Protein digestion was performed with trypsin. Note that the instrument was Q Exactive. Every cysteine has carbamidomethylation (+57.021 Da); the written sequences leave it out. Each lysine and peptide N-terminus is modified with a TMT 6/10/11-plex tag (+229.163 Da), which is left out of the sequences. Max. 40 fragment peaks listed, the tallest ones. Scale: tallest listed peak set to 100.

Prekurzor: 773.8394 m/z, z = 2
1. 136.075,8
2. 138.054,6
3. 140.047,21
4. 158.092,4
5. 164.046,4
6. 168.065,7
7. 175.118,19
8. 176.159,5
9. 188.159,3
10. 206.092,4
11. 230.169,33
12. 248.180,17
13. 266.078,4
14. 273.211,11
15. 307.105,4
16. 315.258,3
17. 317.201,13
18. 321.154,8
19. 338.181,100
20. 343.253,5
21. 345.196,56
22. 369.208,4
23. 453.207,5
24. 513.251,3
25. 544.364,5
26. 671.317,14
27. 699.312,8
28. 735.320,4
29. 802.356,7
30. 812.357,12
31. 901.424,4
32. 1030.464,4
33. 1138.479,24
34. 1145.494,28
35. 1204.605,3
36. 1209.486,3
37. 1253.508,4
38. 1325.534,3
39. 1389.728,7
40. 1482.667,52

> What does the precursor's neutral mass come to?
Take the m/z, subtract 1.00728, multiply what remains by 2, and you get 1545.664 Da.

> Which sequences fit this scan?
#1 N(deam)M(ox)QDMVEDYR, probability 0.98

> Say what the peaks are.
136.075 -> imm. Y | 158.092 -> y1-NH3 | 175.118 -> y1 | 230.169 -> tag ion | 317.201 -> a1 | 321.154 -> y2-NH3 | 338.181 -> y2 | 345.196 -> b1 | 453.207 -> y3 | 671.317 -> b4-CH4SO | 735.320 -> b4 | 802.356 -> b5-CH4SO | 812.357 -> y6 | 901.424 -> b6-CH4SO | 1030.464 -> b7-CH4SO | 1138.479 -> y9-CH4SO | 1145.494 -> b8-CH4SO | 1209.486 -> b8

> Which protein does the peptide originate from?
Keratin, type II cytoskeletal 1 (KRT1, P04264, Homo sapiens), residues 258 to 267.